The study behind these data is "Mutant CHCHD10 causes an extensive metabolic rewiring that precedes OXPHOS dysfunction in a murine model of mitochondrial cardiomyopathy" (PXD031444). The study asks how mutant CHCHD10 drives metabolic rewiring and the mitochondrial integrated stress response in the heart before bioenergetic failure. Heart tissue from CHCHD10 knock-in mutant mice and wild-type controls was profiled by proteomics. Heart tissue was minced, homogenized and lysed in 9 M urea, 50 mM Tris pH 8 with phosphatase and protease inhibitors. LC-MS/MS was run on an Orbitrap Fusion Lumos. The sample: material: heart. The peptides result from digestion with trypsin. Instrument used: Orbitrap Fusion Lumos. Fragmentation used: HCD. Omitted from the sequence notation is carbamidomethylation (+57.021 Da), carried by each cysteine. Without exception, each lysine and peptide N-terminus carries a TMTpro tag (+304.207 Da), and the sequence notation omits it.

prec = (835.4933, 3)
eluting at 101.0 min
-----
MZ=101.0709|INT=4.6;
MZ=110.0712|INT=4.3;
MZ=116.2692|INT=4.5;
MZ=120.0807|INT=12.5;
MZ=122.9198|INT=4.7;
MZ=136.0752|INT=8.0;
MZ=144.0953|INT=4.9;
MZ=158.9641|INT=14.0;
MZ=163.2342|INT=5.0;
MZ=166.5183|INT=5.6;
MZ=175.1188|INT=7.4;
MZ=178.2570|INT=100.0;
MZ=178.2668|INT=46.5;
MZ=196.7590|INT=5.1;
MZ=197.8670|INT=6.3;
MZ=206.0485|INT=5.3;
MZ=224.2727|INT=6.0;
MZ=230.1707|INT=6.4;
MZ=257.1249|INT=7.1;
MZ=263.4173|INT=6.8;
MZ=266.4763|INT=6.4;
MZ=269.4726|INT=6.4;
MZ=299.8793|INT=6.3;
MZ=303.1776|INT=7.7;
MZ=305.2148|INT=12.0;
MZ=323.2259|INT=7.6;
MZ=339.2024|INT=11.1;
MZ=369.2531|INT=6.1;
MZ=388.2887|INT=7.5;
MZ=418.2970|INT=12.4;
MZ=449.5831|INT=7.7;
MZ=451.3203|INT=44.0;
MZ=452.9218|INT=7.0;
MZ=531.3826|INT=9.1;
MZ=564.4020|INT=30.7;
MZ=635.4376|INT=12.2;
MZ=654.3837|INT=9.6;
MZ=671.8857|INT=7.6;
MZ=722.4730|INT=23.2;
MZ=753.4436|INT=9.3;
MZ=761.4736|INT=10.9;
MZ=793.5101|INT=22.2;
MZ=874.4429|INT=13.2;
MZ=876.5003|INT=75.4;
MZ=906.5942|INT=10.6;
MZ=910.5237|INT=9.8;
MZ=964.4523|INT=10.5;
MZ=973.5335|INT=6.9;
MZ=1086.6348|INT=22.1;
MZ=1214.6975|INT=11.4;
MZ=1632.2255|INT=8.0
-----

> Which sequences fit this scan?
ILETDPLQQGQALASALK - secure

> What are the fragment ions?
101.0709 [imm. Q]; 257.1249 [int. QQ]; 305.2148 [intact tag]; 339.2024 [int. PLQ]; 418.2970 [b1]; 451.3203 [y1]; 531.3826 [b2]; 564.4020 [y2]; 635.4376 [y3]; 722.4730 [y4]; 761.4736 [b4]; 793.5101 [y5]; 876.5003 [b5]; 906.5942 [y6]; 1086.6348 [b7]; 1214.6975 [b8]

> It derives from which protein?
Guanine nucleotide-binding protein-like 3-like protein (Gnl3l, Q6PGG6), residues 524 to 541.

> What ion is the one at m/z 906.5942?
Identity of m/z 906.5942: y6 - the last 6 residues (LASALK), charge 1+.